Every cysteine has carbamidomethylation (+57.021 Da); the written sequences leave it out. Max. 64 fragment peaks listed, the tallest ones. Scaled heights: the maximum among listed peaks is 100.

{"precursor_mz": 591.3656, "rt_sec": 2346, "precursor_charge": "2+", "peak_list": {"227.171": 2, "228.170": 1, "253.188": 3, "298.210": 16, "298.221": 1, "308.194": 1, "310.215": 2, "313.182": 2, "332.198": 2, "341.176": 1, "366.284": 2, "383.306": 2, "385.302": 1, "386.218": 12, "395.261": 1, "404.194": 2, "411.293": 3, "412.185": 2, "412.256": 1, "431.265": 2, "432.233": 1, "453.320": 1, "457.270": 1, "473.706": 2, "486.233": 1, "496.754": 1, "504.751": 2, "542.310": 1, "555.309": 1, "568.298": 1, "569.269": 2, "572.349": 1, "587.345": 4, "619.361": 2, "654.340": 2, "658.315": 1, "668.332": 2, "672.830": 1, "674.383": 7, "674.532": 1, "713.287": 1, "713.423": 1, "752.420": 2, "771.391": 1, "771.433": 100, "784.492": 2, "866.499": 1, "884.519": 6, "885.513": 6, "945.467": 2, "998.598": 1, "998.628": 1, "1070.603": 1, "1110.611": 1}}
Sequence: LALLPSGVVQGK (confidence 99%)
Mods: none | Elemental formula: C54H96N14O15 | Mass error: -1.1 ppm | Explained intensity: 70% | Bonds covered: 6 of 11 | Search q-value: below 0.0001 | From protein: Adenylosuccinate synthetase (purA, B8H3C9) | Residues: 52-63 | Measured neutral mass: 1180.717 Da | Order taken from the database: L1-L3, G7-V8, Q10-K12
Fragment matches: 332.198 = y3; 431.265 = y4; 587.345 = y6; 674.383 = y7; 771.433 = y8; 386.218 = y8++; 884.519 = y9; 298.210 = b3; 411.293 = b4; 866.499 = y9-H2O; 395.261 = internal ALLP

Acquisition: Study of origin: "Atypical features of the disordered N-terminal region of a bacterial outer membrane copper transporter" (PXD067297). Organism of origin: Caulobacter vibrioides NA1000. Digestion of the proteins employed trypsin. Acquisition was done on timsTOF Pro.